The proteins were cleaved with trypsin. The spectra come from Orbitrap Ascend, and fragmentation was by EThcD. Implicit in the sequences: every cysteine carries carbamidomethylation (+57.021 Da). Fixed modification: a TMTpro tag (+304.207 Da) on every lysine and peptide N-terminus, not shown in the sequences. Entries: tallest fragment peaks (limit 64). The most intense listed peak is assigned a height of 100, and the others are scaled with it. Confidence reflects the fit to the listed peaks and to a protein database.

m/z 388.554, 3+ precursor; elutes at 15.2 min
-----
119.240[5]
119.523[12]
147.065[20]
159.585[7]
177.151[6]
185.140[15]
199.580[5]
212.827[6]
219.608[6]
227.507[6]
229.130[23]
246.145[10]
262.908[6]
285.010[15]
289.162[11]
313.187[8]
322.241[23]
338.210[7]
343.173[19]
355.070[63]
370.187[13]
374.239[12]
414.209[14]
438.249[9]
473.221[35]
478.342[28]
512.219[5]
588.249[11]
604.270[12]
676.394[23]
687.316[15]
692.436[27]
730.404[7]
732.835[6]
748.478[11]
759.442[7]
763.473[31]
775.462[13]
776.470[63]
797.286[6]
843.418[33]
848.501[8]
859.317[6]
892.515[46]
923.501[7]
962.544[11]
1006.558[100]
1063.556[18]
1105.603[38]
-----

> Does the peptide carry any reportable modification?
No modification to report.

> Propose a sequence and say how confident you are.
1. RVDAENR - 99%

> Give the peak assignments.
c6 1006.558
c5 892.515
z4 473.221
c4 763.473
c1 478.342
c3 692.436
z6 687.316
y5 604.270
z5 588.249
y2 289.162
b5++ 438.249
b3++ 338.210